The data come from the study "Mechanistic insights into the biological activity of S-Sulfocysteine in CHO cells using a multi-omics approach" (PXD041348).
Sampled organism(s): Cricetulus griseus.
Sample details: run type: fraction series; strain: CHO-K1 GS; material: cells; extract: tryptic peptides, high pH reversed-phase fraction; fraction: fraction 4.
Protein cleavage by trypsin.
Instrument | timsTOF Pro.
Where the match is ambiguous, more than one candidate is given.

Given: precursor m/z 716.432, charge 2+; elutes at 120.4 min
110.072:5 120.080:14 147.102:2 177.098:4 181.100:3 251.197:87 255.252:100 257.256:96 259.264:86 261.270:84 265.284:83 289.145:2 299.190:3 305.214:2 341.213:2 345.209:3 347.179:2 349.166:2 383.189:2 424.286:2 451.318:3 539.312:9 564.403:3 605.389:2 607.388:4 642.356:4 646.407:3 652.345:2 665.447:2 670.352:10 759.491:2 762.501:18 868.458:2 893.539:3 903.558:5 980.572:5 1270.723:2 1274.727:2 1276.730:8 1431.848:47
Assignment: [TMTpro]-FSMPTLK[TMTpro] - fairly confident
Elemental formula: C54[13C]14H112N10[15N]4O16S
Theoretical neutral mass: 1430.8453 Da
Matched intensity: 17%
Bonds covered: 6 of 6
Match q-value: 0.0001
Measured neutral mass: 1430.849 Da
What each peak is:
110.072 5 ?
120.080 14 F immonium
147.102 2 ?
177.098 4 ?
181.100 3 ?
251.197 87 ?
255.252 100 ?
257.256 96 ?
259.264 86 ?
261.270 84 ?
265.284 83 ?
289.145 2 ?
299.190 3 ?
305.214 2 cleaved tag
341.213 2 ?
345.209 3 ?
347.179 2 ?
349.166 2 ?
383.189 2 ?
424.286 2 a1
451.318 3 y1
539.312 9 b2
564.403 3 y2
605.389 2 ?
607.388 4 ?
642.356 4 a3
646.407 3 ?
652.345 2 b3-H2O
665.447 2 y3
670.352 10 b3
759.491 2 ?
762.501 18 y4
868.458 2 b5
893.539 3 y5
903.558 5 ?
980.572 5 y6
1270.723 2 ?
1274.727 2 ?
1276.730 8 ?
1431.848 47 p